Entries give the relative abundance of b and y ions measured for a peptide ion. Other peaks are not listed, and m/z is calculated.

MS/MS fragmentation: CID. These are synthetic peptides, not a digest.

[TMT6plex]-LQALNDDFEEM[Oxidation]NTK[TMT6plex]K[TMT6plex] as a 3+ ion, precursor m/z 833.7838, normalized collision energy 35
750.910(1000) y8^2+,
808.424(667) y9^2+,
884.504(667) b6,
999.531(1000) b7

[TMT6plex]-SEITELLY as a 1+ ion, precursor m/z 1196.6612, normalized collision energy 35
446.245(110) b2,
559.329(140) b3,
660.377(140) b4,
789.419(800) b5,
902.503(1000) b6,
1015.587(990) b7

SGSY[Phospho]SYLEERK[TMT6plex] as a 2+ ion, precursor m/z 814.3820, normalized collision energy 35
376.276(520) y1,
452.277(110) y5^2+,
475.122(50) b4,
532.377(700) y2,
533.808(410) y6^2+,
562.154(30) b5,
577.324(280) y7^2+,
626.748(80) b10^2+,
661.419(1000) y3,
698.839(180) y8^2+,
725.218(130) b6,
742.355(890) y9^2+,
770.866(400) y10^2+,
790.462(700) y4,
838.302(60) b7,
903.546(250) y5,
967.344(110) b8,
1066.609(90) y6,
1096.387(110) b9,
1153.641(100) y7,
1252.488(340) b10,
1396.671(10) y8,
1483.703(10) y9

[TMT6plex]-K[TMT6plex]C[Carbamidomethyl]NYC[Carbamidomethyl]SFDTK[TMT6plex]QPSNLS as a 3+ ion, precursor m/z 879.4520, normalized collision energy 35
431.254(60) b3^2+,
512.786(48) b4^2+,
517.262(96) y5,
587.428(84) b1,
592.801(96) b5^2+,
609.830(24) y9^2+,
636.318(145) b6^2+,
645.320(48) y6,
683.364(24) y10^2+,
709.852(96) b7^2+,
726.880(48) y11^2+,
747.459(36) b2,
767.365(844) b8^2+,
806.896(1000) y12^2+,
817.889(108) b9^2+,
861.502(253) b3,
945.449(24) y14^2+,
996.518(410) b10^2+,
1002.578(72) y7,
1024.565(60) b4,
1025.464(36) y15^2+,
1060.547(976) b11^2+,
1103.626(217) y8,
1152.590(48) b13^2+,
1184.596(36) b5,
1209.611(24) b14^2+,
1218.653(60) y9,
1266.153(24) b15^2+,
1271.628(24) b6,
1365.721(24) y10,
1418.696(24) b7,
1452.753(36) y11,
1533.723(48) b8,
1634.771(12) b9

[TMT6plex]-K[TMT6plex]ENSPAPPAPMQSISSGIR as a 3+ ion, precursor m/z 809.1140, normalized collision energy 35
345.224(20) y3,
358.739(30) b2^2+,
432.257(10) y4,
519.289(40) y5,
538.282(50) y10^2+,
587.428(20) b1,
632.373(20) y6,
640.374(60) b8^2+,
670.853(1000) y13^2+,
675.893(180) b9^2+,
716.471(20) b2,
719.405(50) y7,
798.414(10) y16^2+,
830.514(40) b3,
847.463(50) y8,
853.969(10) b12^2+,
917.546(80) b4,
954.027(10) b14^2+,
978.504(20) y9,
1041.059(20) b16^2+,
1069.569(30) b17^2+,
1075.556(270) y10,
1085.635(570) b6,
1126.111(30) b18^2+,
1146.594(50) y11,
1243.646(160) y12,
1340.699(180) y13,
1350.778(40) b9,
1411.736(20) y14,
1508.789(30) y15

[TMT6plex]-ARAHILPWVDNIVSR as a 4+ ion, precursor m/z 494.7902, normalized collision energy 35
262.151(70) y2,
294.677(20) y5^2+,
352.190(50) y6^2+,
361.219(610) y3,
389.748(10) b5^2+,
392.240(140) b8^3+,
401.725(30) y7^2+,
425.263(120) b9^3+,
446.290(190) b6^2+,
463.605(260) b10^3+,
474.303(70) y4,
483.605(20) y12^3+,
501.619(320) b11^3+,
539.314(1000) b12^3+,
543.291(60) y9^2+,
572.337(140) b13^3+,
587.856(440) b8^2+,
588.346(500) y5,
601.347(40) b14^3+,
637.390(270) b9^2+,
694.904(120) b10^2+,
703.373(130) y6,
751.925(540) b11^2+,
808.467(20) b12^2+

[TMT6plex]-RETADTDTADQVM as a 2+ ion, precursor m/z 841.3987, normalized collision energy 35
386.271(20) b1,
509.754(250) b7^2+,
515.314(40) b2,
560.278(30) b8^2+,
595.796(50) b9^2+,
653.310(1000) b10^2+,
664.297(20) y6,
687.399(20) b4,
717.339(830) b11^2+,
766.873(270) b12^2+,
802.426(280) b5,
880.372(20) y8,
903.473(10) b6,
1018.500(190) b7,
1119.548(10) b8,
1190.585(30) b9,
1305.612(70) b10,
1433.671(30) b11

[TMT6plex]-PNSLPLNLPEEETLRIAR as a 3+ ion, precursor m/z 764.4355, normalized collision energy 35
246.156(22) y2,
314.716(67) y5^2+,
327.223(11) b1,
359.240(111) y3,
365.240(167) y6^2+,
429.761(244) y7^2+,
441.266(89) b2,
494.283(244) y8^2+,
515.341(22) y4,
528.298(411) b3,
558.804(33) y9^2+,
607.330(367) y10^2+,
628.425(67) y5,
641.382(1000) b4,
663.872(178) y11^2+,
720.894(122) y12^2+,
729.473(278) y6,
738.435(133) b5,
777.436(78) y13^2+,
825.962(767) y14^2+,
851.519(300) b6,
858.516(89) y7,
882.504(211) y15^2+,
926.020(244) y16^2+,
965.562(544) b7,
967.033(500) b15^2+,
983.042(89) y17^2+,
987.558(67) y8,
1023.575(300) b16^2+,
1059.094(589) b17^2+,
1078.646(378) b8,
1116.601(33) y9,
1213.654(189) y10,
1304.741(78) b10,
1326.738(22) y11,
1433.784(56) b11,
1562.826(33) b12,
1650.917(22) y14

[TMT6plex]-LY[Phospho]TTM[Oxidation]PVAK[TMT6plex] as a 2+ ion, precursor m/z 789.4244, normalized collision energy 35
343.254(110) b1,
376.276(900) y1,
446.262(20) y6^2+,
447.313(380) y2,
546.381(30) y3,
586.284(140) b2,
643.434(1000) y4,
687.332(120) b3,
891.517(90) y6,
935.415(310) b5,
992.565(80) y7,
1131.536(210) b7,
1202.573(620) b8,
1235.594(80) y8

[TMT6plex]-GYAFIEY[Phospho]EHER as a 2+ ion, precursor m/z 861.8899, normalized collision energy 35
287.192(10) b1,
441.220(40) y3,
450.255(50) b2,
521.292(70) b3,
570.263(10) y4,
668.361(80) b4,
710.313(20) b9^2+,
774.834(50) b10^2+,
781.445(80) b5,
813.293(1000) y5,
910.487(90) b6,
942.335(40) y6,
1055.419(60) y7,
1153.517(10) b7,
1202.488(70) y8,
1273.525(30) y9,
1282.559(40) b8,
1419.618(10) b9,
1436.588(10) y10,
1548.661(40) b10

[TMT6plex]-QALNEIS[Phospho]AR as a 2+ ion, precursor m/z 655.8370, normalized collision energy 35
246.156(580) y2,
263.623(20) y4^2+,
328.144(10) y5^2+,
358.229(190) b1,
385.166(20) y6^2+,
413.154(210) y3,
429.266(230) b2,
477.226(40) y8^2+,
526.238(280) y4,
542.350(330) b3,
769.324(100) y6,
785.435(1000) b5,
882.408(50) y7,
898.520(330) b6,
953.445(80) y8,
1065.518(40) b7,
1136.555(70) b8

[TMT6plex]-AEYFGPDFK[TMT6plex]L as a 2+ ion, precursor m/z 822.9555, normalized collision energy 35
301.207(80) b1,
430.250(330) b2,
489.360(80) y2,
593.313(330) b3,
636.428(1000) y3,
740.382(380) b4,
751.455(20) y4,
757.408(610) b9^2+,
797.403(230) b5,
848.508(220) y5,
894.456(10) b6,
905.529(500) y6,
1009.483(900) b7,
1052.598(330) y7,
1156.551(60) b8,
1215.661(250) y8,
1344.704(100) y9

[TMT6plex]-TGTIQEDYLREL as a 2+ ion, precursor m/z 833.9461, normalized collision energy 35
331.218(40) b1,
388.239(20) b2,
417.246(40) y3,
489.287(100) b3,
530.330(40) y4,
533.264(10) y8^2+,
589.806(10) y9^2+,
602.371(140) b4,
640.330(20) y10^2+,
668.841(20) y11^2+,
693.393(1000) y5,
703.878(300) b10^2+,
730.430(140) b5,
768.399(470) b11^2+,
808.420(140) y6,
859.472(140) b6,
937.463(60) y7,
974.499(960) b7,
1065.521(90) y8,
1137.562(130) b8,
1178.605(60) y9,
1250.647(80) b9,
1279.653(30) y10,
1336.674(110) y11